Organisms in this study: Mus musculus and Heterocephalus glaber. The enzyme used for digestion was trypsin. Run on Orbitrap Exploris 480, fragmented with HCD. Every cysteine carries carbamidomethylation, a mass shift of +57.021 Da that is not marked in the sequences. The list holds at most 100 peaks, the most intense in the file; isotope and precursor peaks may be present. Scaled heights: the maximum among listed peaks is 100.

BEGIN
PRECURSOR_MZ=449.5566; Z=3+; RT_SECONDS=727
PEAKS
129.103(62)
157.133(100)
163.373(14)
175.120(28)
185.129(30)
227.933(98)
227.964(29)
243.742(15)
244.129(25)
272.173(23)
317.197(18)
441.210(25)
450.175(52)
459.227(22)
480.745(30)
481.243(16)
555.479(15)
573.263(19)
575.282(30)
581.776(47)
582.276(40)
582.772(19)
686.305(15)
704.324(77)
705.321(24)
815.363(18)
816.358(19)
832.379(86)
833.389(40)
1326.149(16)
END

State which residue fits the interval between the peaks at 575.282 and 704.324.
The spacing of 129.042 matches glutamate (E), whose residue mass is 129.043.

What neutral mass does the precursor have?
1345.648 Da, the result of (m/z minus 1.00728) times 3.

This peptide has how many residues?
It has 12 residues.

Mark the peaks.
y1 = 175.120, y3 = 317.197, y5 = 575.282, y6 = 704.324, y7 = 832.379, y8^2 = 480.745, y10^2 = 581.776, b2 = 185.129, y6-H2O = 686.305, y7-NH3 = 815.363, y10-NH3^2 = 573.263, a2 = 157.133, int DK = 244.129, y8^2 iso1 = 481.243, y10^2 iso1 = 582.276, y6 iso1 = 705.321, y7 iso1 = 833.389

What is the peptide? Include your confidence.
#1 ALSDKQEEQ(+0.98)AAR (confidence 98%)

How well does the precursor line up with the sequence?
Against the calculated m/z of 449.5564, the error is +0.4 ppm.

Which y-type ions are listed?
y1, y3, y5, y6, y7, y8 and y10.